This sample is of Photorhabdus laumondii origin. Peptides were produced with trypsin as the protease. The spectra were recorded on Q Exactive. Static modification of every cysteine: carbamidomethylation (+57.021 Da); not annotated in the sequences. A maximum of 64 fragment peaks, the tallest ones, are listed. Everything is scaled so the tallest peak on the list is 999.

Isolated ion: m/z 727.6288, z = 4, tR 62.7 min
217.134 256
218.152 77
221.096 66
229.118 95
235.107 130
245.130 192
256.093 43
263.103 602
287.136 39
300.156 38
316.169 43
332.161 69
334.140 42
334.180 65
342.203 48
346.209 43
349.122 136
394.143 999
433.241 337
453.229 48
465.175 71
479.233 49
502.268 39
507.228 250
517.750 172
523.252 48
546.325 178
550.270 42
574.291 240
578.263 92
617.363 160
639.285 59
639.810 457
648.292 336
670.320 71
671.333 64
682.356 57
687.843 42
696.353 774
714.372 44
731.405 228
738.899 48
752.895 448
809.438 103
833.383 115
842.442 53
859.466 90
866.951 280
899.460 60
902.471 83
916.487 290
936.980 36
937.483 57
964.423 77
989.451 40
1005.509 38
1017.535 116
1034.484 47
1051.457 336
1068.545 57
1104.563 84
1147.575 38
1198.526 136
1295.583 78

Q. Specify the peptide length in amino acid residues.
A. Its length is 27 residues.

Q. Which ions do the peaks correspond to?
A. {"218.152": "y2 +AK", "346.209": "y3 +Q", "433.241": "y4 +S", "546.325": "y5 +I", "617.363": "y6 +A", "731.405": "y7 +N", "859.466": "y8 +Q", "916.487": "y9 +G", "1017.535": "y10 +T", "1104.563": "y11 +S", "671.333": "b6", "453.229": "b8++ +PH", "1034.484": "b9 +E", "517.750": "b9++", "1147.575": "b10 +I", "574.291": "b10++", "639.810": "b11++ +M", "696.353": "b12++ +L", "752.895": "b13++ +I", "502.268": "b13+++", "809.438": "b14++ +L", "866.951": "b15++ +D", "902.471": "b16++ +A", "714.372": "y7-NH3", "842.442": "y8-NH3", "899.460": "y9-NH3", "687.843": "b12-NH3++", "936.980": "b17-H2O++", "217.134": "int IM-CO", "229.118": "int LD", "245.130": "int IM", "287.136": "int TGQ", "300.156": "int LDA", "342.203": "int ILD", "937.483": "b17-H2O++ iso1"}

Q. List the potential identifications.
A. KLDENAPHEIMLILDASTGQNAISQAK 99%

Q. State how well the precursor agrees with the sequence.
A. The mass error is +1.8 ppm, as the calculated m/z is 727.6275.

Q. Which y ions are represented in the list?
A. y2, y3, y4, y5, y6, y7, y8, y9, y10 and y11.

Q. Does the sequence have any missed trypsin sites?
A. 1, on the C-terminal side of K1.

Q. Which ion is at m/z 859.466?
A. mz=859.466; ion=y8; description=the last 8 residues (QNAISQAK), charge 1+